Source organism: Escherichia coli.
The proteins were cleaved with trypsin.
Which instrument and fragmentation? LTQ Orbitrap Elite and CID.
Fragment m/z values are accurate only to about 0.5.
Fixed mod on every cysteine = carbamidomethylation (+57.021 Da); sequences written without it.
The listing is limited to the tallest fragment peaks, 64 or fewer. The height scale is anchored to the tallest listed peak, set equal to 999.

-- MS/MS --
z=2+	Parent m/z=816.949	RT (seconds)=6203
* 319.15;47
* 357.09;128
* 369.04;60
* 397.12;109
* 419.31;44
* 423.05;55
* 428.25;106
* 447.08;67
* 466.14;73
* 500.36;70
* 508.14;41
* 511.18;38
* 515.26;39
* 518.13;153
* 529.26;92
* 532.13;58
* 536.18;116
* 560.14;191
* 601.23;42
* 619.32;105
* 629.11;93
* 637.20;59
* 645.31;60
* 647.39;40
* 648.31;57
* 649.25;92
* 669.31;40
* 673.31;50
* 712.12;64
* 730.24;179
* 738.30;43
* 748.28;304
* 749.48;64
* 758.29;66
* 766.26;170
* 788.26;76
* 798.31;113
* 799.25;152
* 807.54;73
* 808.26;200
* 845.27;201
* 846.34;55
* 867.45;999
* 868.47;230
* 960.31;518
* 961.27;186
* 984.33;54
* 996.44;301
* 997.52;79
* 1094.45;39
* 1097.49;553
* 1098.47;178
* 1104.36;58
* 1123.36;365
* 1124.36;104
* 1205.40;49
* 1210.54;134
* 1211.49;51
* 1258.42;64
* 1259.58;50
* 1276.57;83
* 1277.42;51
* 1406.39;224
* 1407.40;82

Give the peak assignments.
357.09 [y(3)+]; 423.05 [b(4)+]; 428.25 [y(4)+]; 508.14 [a(5)+]; 511.18 [y(5)-H2O+]; 518.13 [b(5)-H2O+]; 529.26 [y(5)+]; 536.18 [b(5)+]; 619.32 [b(6)-H2O+]; 637.20 [b(6)+]; 748.28 [b(7)-H2O+]; 749.48 [b(7)-H2O+ iso1]; 766.26 [b(7)+]; 845.27 [b(8)-H2O+]; 846.34 [b(8)-H2O+ iso1]; 867.45 [y(8)+]; 868.47 [y(8)+ iso1]; 996.44 [y(9)+]; 997.52 [y(9)+ iso1]; 1097.49 [y(10)+]; 1098.47 [y(10)+ iso1]; 1104.36 [b(10)+]; 1205.40 [b(11)+]; 1210.54 [y(11)+]; 1211.49 [y(11)+ iso1]; 1276.57 [b(12)+]; 1277.42 [b(12)+ iso1]

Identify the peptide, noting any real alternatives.
ASYTLTEPQLTAPLK
Confidence in the match: 0.99
Alternative assignments: none

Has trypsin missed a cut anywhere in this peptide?
No missed cleavages.